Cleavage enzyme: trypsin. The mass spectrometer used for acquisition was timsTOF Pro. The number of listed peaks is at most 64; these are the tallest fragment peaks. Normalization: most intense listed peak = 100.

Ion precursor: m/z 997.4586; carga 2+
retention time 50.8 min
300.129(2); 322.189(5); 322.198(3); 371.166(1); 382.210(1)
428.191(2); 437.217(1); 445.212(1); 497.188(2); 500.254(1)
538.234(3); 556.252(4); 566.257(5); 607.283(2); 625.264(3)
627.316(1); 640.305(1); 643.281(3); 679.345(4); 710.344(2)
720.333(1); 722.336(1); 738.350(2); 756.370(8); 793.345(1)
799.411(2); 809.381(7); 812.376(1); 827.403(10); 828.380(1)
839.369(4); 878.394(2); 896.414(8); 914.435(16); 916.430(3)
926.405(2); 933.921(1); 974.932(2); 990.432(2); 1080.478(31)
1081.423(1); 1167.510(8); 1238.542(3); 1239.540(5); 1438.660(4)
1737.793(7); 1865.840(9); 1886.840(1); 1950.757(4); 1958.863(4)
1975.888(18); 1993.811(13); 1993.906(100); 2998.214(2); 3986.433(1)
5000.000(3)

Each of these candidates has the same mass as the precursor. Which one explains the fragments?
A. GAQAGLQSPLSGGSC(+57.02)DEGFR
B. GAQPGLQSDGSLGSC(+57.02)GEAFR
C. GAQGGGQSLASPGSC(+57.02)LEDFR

GAQGGGQSLASPGSC(+57.02)LEDFR, option C. A count of matched b and y ions gives 3 for A, 3 for B and 20 for C.

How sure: 99%
Fragment annotation: 322.189 y2, 437.217 y3, 566.257 y4, 679.345 y5, 839.369 y6, 926.405 y7, 1080.478 y9, 1167.510 y10, 1238.542 y11, 1438.660 y13, 812.376 y15^2, 1737.793 y17, 1865.840 y18, 371.166 b5, 428.191 b6, 556.252 b7, 643.281 b8, 756.370 b9, 827.403 b10, 914.435 b11, 538.234 b7-H2O, 625.264 b8-H2O, 738.350 b9-H2O, 809.381 b10-H2O, 896.414 b11-H2O, 799.411 a10, 1993.906 prec, 300.129 internal QGGG